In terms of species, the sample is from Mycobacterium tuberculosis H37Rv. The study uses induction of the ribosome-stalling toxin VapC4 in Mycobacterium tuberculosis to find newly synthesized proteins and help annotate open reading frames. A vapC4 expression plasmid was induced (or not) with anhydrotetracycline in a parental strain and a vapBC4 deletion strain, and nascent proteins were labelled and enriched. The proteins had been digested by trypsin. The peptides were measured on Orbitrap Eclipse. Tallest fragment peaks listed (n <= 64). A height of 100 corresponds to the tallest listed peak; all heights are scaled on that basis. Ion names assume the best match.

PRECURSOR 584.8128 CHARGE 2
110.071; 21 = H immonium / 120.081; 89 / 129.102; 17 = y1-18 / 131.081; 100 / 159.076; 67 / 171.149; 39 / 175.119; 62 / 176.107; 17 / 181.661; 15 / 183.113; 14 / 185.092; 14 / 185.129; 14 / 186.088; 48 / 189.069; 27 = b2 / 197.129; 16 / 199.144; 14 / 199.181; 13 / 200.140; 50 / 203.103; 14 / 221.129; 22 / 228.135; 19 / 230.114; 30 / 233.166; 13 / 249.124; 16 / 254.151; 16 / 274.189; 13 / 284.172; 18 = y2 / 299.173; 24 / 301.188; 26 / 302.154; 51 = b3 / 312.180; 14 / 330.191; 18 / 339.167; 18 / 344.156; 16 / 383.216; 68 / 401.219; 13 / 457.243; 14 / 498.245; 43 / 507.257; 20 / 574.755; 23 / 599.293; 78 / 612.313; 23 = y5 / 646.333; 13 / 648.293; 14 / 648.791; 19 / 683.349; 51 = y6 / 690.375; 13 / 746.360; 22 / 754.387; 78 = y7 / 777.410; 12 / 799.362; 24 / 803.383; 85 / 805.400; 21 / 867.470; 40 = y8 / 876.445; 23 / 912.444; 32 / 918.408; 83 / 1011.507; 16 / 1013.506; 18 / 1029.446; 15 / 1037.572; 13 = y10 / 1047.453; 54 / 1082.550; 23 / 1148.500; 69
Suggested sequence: MGLLAAAQEHK
Certainty: high
Formula: C50H85N15O15S; Theoretical neutral mass: 1167.6070 Da; Share of listed intensity explained: 17%; Bond coverage: 7 of 10; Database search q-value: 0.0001; Source protein: Uncharacterized protein Rv1260 (Rv1260, P9WM51); Position in protein: 56-66; Order taken from the database: A7-E9, H10-K11
Probably mixed in: SAANLFTEDGFTDAHR, charge 3, m/z 584.61; its peaks: b2 159.076, y1 175.119, b3 230.114, y2 312.180, b4 344.156, y3 383.216, b5 457.243, y4 498.245, y5 599.293, y6 746.360, y7 803.383, y8 918.408, y9 1047.453, y10 1148.500